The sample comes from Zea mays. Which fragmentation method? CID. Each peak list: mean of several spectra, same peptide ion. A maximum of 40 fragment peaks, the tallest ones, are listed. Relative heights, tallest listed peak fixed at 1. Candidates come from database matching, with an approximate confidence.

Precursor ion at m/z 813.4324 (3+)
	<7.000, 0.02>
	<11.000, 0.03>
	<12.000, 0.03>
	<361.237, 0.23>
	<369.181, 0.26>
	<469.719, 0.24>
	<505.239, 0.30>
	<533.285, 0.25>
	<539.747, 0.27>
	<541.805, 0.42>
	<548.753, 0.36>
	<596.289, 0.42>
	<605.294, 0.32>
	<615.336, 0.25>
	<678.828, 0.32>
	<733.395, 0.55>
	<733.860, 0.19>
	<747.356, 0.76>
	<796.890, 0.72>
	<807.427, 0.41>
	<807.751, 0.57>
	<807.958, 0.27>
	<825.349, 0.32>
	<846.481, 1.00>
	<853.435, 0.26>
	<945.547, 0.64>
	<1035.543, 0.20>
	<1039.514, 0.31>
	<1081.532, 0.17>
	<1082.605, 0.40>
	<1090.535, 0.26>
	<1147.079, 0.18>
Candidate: RPDGFHDLASLFHVISLGDTIK 99%
PTMs: none
Formula: C111H172N30O32
Calculated monoisotopic mass: 2437.2754 Da
Share of listed intensity explained: 86%
Stretches of unproven order: R1-D3, G4-D7, S16-L17, G18-D19, T20-K22
Fragment assignments: 361.237 = y3, 369.181 = b3, 469.719 = b8 2+, 505.239 = b9 2+, 533.285 = y5, 539.747 = b10-H2O 2+, 541.805 = y10 2+, 548.753 = b10 2+, 596.289 = b11-H2O 2+, 605.294 = b11 2+, 615.336 = y11 2+, 678.828 = b12 2+, 733.395 = y7, 747.356 = b13 2+, 796.890 = b14 2+, 807.751 = parent-NH3 3+, 825.349 = b7, 846.481 = y8, 853.435 = b15 2+, 945.547 = y9, 1035.543 = y19 2+, 1039.514 = b19 2+, 1082.605 = y10